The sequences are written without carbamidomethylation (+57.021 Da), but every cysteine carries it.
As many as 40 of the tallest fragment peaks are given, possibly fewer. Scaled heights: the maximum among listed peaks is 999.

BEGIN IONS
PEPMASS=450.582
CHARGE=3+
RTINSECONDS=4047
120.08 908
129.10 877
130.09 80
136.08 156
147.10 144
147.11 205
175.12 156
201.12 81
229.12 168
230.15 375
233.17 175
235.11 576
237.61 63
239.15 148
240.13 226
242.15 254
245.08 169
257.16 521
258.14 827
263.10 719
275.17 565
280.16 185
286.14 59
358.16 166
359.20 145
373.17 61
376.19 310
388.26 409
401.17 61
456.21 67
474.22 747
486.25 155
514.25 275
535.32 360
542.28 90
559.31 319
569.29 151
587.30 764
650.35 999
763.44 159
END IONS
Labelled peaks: 120.08 [imm F]; 129.10 [y1-H2O]; 130.09 [y1-NH3]; 147.11 [y1]; 201.12 [DI-CO internal]; 229.12 [DI internal]; 230.15 [b2]; 235.11 [DF-CO internal]; 237.61 [b4++]; 242.15 [IQ internal]; 245.08 [ED internal]; 257.16 [y2-H2O]; 258.14 [y2-NH3]; 263.10 [DF internal]; 275.17 [y2]; 358.16 [EDI internal]; 359.20 [b3]; 373.17 [KED internal]; 376.19 [IDF internal]; 388.26 [y3]; 456.21 [b4-H2O]; 474.22 [b4]; 486.25 [KEDI internal]; 535.32 [y4]; 559.31 [a5]; 569.29 [b5-H2O]; 587.30 [b5]; 650.35 [y5]; 763.44 [y6]
Best candidate: TKEDIIDFIQK
How sure: very strong, 99%
Other contenders: none found
PTMs: none
Elemental formula: C61H100N14O20
Source protein: Protein disulfide-isomerase (A0A3Q7GX88)
Position in protein: 493-503
Organism: Solanum lycopersicum
Observed mass: 1348.724 Da

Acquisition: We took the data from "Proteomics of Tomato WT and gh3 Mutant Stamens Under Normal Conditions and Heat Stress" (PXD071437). Sample origin: Solanum lycopersicum. Stamens ground, lysed in SDT buffer, FASP tryptic digestion, nano-UPLC coupled to Q Exactive Plus orbitrap mass spectrometer. Sample conditions: strain: Micro-Tom; material: stamens from 10 mm floral buds. Digested with trypsin.